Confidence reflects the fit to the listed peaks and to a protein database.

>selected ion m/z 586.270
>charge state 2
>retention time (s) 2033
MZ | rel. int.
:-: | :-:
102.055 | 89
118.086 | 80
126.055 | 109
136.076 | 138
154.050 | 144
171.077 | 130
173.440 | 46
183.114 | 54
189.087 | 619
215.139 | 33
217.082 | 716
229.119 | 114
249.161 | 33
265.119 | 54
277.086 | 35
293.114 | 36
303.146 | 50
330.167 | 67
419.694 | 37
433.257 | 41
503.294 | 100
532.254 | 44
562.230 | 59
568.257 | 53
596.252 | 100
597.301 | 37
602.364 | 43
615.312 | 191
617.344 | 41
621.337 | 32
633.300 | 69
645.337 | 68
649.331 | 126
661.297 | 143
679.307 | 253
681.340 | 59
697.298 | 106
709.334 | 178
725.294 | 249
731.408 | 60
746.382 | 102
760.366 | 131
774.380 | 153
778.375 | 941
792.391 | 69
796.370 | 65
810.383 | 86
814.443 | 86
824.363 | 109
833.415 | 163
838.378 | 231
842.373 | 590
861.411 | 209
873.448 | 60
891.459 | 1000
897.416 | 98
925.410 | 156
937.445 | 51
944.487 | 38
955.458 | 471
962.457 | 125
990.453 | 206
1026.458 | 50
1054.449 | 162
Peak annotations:
y1 +V: 118.09
y5: 679.31
y6 +Y: 842.37
y7 +I: 955.46
b2 +SE: 217.08
b3 +I: 330.17
b5 +YR: 649.33
b6 +M(+15.99): 796.37
b7 +E: 925.41
b8 +E: 1054.45
y2-H2O: 229.12
y5-CH4SO: 615.31
y5-H2O: 661.30
y6-CH4SO: 778.38
y6-H2O: 824.36
y7-CH4SO: 891.46
y7-H2O: 937.45
b7-CH4SO: 861.41
b8-CH4SO: 990.45
a2: 189.09
a5: 621.34
a7: 897.42
a8: 1026.46
internal-IYR: 433.26
internal-RM(+15.99)EE: 562.23
internal-YRM(+15.99)E: 596.25
E immonium: 102.06
Y immonium: 136.08
First choice: SEIYRM(+15.99)EEV - high, 99%
Mods: oxidation on M6
Elemental formula: C49H78N12O19S
Calculated mass: 1170.5227 Da
Backbone bonds with an ion: 7 of 8
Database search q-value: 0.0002
Source protein: Insulin-like growth factor 1 receptor (IGF1R, P08069)
Residues: 457-465
Neutral mass: 1170.525 Da

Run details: Sample species: Homo sapiens. The peptides under study were measured in the absence of a protease digestion step. MS instrument: Orbitrap Fusion.